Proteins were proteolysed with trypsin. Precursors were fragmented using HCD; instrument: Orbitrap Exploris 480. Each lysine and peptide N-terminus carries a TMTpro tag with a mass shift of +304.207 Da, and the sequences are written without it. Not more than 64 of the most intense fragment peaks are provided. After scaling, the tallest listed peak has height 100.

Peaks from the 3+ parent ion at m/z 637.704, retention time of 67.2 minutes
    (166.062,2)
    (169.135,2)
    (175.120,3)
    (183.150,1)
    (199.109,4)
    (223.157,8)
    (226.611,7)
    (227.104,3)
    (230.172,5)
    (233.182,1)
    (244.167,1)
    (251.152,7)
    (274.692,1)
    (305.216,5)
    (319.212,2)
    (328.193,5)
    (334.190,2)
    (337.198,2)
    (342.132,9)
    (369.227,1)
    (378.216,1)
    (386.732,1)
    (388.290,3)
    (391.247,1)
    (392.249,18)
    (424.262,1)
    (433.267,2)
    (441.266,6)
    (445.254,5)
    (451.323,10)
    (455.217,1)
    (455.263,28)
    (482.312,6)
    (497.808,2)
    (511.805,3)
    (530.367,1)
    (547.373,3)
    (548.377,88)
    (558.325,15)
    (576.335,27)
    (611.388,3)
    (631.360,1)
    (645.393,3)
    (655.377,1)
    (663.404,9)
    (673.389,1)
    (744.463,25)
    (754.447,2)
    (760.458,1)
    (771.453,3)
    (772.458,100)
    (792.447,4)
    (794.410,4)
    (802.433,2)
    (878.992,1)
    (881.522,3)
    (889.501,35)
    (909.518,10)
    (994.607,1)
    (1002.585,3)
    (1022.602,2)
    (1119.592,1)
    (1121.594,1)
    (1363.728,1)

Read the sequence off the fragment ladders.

Taking the precursor at m/z 637.704 with its charge of 3+, we get a neutral mass of 1910.090 Da.

For the y series, read from the C-terminus and start from water plus a proton (19.018):
y1 451.323: +432.305 = K(+304.21)
y2 548.377: +97.054 = P
y3 663.404: +115.027 = D
y4 792.447: +129.043 = E
y5 889.501: +97.054 = P
y6 1002.585: +113.084 = L/I
Step from the final y ion to the whole peptide (MH+): 908.51 = a stretch of undetermined residues

b ions, from the N-terminus, starting at a proton (1.007):
b1 392.249: +391.242 = S with the terminal +304.21
b3 576.335: +184.086 = possibly P + S (order not shown)
b4 673.389: +97.054 = P
b5 772.458: +99.069 = V
b6 909.518: +137.060 = H
b7 1022.602: +113.084 = L/I
b? 1363.728: +341.126 = a stretch of undetermined residues
Remaining mass between the last b ion and MH+ - H2O: 529.36 = possibly K(+304.21) + P (order not shown)

These steps get as far as S[gap 184.086]PVHLPEDPK, leaving the gaps open. L = Leu or Ile.

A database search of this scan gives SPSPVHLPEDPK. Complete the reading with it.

The gap of 184.086 is PS, calculated 184.085.
The peptide's calculated mass is 1910.076 Da.

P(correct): 0.99
Identified fragments: 199.109 (int. PE-CO), 223.157 (int. HL-CO), 227.104 (int. PE), 251.152 (int. HL), 274.692 (y(2)++), 305.216 (cleaved tag), 334.190 (int. PVH), 342.132 (int. PED), 392.249 (b(1)), 445.254 (y(5)++), 451.323 (y(1)), 455.217 (int. LPED), 455.263 (b(6)++), 511.805 (b(7)++), 530.367 (y(2)-H2O), 548.377 (y(2)), 558.325 (b(3)-H2O), 576.335 (b(3)), 631.360 (int. PSPVHL), 645.393 (y(3)-H2O), 655.377 (b(4)-H2O), 663.404 (y(3)), 673.389 (b(4)), 744.463 (a(5)), 754.447 (b(5)-H2O), 772.458 (b(5)), 792.447 (y(4)), 881.522 (a(6)), 889.501 (y(5)), 909.518 (b(6)), 994.607 (a(7)), 1002.585 (y(6)), 1022.602 (b(7)), 1363.728 (b(10))